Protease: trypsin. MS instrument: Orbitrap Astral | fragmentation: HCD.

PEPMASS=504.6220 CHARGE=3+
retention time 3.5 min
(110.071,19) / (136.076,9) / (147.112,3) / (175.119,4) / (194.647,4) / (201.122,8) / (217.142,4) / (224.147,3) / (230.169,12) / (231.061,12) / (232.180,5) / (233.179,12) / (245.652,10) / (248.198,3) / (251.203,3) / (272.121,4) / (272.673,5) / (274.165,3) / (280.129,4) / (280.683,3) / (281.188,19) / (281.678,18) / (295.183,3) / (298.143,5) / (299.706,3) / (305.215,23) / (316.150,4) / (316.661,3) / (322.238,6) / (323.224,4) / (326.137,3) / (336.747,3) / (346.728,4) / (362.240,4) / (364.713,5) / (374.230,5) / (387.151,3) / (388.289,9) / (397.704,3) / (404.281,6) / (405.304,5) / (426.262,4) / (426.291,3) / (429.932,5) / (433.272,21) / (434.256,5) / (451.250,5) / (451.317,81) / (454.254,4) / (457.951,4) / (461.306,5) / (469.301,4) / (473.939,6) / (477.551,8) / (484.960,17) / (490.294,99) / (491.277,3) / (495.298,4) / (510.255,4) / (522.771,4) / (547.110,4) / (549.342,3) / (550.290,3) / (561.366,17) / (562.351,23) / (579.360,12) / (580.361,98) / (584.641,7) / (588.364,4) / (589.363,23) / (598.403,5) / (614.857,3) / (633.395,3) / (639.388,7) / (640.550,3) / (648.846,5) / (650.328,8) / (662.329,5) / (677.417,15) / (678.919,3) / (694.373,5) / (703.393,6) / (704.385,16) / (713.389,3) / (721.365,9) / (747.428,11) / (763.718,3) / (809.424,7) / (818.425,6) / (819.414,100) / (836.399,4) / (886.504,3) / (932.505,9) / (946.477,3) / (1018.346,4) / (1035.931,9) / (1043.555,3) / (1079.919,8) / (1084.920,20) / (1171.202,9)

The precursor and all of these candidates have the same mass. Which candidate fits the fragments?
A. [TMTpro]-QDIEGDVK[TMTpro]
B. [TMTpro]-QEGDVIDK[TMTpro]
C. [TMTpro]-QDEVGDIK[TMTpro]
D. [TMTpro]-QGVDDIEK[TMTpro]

Result: D, [TMTpro]-QGVDDIEK[TMTpro].

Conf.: 99%
Matched peaks:
819.41  b_5+
490.29  b_2+
580.36  y_2+
451.32  y_1+
305.22  intact tag
562.35  y_2-H2O+
589.36  b_3+
433.27  b_1+
281.68  y_2-H2O++
561.37  a_3+
704.39  b_4+
231.06  DD internal
932.51  b_6+
272.12  GVD internal
387.15  GVDD internal